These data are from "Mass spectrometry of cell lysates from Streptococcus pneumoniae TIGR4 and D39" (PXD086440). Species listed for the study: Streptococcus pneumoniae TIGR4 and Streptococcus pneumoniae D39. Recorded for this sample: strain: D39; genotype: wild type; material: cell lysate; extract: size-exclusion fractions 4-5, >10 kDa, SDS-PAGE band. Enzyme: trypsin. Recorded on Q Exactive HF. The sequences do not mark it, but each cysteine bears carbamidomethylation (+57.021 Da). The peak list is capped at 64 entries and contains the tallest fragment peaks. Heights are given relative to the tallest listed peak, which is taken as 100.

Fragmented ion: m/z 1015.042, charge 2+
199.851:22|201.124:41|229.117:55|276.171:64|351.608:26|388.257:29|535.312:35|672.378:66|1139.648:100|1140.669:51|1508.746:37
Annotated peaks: 388.257 = y4, 672.378 = y6 +HF, 1139.648 = y11, 229.117 = b2 +DI, 1508.746 = y14-17, 201.124 = a2, 276.171 = int FK
Likeliest peptide: DIFKQEEPTGVIHFAGLK 60%
Precursor neutral mass: 2028.069 Da